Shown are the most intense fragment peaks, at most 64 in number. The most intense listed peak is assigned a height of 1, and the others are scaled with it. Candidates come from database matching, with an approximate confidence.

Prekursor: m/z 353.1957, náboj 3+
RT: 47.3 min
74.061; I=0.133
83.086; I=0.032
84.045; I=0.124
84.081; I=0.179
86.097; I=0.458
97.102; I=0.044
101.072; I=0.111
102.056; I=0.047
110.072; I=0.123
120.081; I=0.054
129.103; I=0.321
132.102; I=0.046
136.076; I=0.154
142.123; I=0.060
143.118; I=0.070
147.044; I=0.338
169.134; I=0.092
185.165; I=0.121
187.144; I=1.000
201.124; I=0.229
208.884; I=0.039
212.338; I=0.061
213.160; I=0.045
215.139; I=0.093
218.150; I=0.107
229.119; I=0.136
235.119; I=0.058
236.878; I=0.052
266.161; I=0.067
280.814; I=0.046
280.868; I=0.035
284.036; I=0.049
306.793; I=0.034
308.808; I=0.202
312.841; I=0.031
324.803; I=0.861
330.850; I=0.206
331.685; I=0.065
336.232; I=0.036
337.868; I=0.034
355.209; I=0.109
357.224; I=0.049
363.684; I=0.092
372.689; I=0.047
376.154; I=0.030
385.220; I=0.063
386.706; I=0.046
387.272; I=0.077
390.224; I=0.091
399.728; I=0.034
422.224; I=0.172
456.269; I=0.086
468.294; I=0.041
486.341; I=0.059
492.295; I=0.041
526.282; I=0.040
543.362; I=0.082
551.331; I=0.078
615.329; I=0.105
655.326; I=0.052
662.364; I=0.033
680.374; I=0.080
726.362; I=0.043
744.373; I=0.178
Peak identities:
74.061,a1
84.045,immonium E-H2O
84.081,immonium K-NH3
86.097,immonium L/I
102.056,immonium E
110.072,immonium H
187.144,a2
201.124,y2-NH3
215.139,b2
218.150,y2
355.209,y3
363.684,y6-H2O^2
372.689,y6^2
376.154,int(VEM[+15.9949])
390.224,y7-CH4SO^2
422.224,y7^2
468.294,y4
526.282,int(M[+15.9949]LHK)
551.331,y5-CH4SO
615.329,y5
680.374,y6-CH4SO
726.362,y6-H2O
744.373,y6
Possible identities:
  TIVEM[+15.9949]LHKA - 99%
Modified residues: oxidation on M5 | Elemental formula: C46H80N12O14S | Error: +1.4 ppm | Share of listed intensity explained: 47% | Protein match: Mitotic checkpoint serine/threonine-protein kinase BUB1 beta (BUB1B, O60566) | Taxon: Homo sapiens | Measured neutral mass: 1056.565 Da

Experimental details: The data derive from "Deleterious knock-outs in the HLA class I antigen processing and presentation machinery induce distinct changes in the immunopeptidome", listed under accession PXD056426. Source species: Homo sapiens. HLA-I complexes immunoprecipitated with cross-linked W6/32 antibody from 10^8 cells, C18 desalting, iRT spike-in; Easy-nLC 1200 with 450 mm C18 column, 120 min gradient, Q Exactive HF-X, DDA Top20 and DIA. Sample conditions: strain: HAP1; material: cultured cells; extract: HLA class I immunopeptides (W6/32 immunoprecipitation). The analysis was done without digesting the sample with a protease. Peptide fragmentation: HCD.